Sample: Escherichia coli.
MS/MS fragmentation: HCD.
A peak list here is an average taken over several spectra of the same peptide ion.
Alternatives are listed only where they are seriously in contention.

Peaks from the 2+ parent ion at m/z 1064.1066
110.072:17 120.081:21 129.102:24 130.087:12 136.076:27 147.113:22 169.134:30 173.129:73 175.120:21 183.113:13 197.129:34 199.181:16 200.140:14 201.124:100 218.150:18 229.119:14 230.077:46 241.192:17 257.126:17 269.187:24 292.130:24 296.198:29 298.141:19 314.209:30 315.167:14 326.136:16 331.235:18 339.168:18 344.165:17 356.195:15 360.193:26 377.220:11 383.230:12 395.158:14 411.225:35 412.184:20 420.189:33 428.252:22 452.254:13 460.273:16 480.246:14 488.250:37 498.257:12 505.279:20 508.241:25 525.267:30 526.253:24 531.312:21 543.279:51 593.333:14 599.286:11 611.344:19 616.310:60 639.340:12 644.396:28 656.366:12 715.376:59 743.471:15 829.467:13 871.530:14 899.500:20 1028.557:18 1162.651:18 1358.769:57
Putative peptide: SLLNDILPVYQQVLAELAK (99%)
Modifications: none; Intensity explained: 72%; Bond coverage: 15 of 18; From protein: 5-methyltetrahydropteroyltriglutamate--homocysteine methyltransferase (metE, P25665); Position in protein: 182-200; Taxon: Escherichia coli
Annotated peaks:
ion	m/z
y1-H2O+	129.102
y1-NH3+	130.087
immonium Y	136.076
y1+	147.113
internal PV-CO	169.134
a2+	173.129
b2-H2O+	183.113
internal PV	197.129
y2-H2O+	200.140
b2+	201.124
y2+	218.150
internal DI	229.119
internal ND	230.077
internal QQ	257.126
internal YQ	292.130
b3-H2O+	296.198
b3+	314.209
y3+	331.235
internal QQV	356.195
internal PVY	360.193
b4-NH3+	411.225
internal YQQ	420.189
b4+	428.252
y4+	460.273
internal PVYQ	488.250
b5-H2O+	525.267
b5-NH3+	526.253
y5+	531.312
b5+	543.279
internal PVYQQ	616.310
b6-NH3+	639.340
y6+	644.396
b6+	656.366
internal PVYQQV	715.376
y7+	743.471
y8+	871.530
y10+	1162.651
y12+	1358.769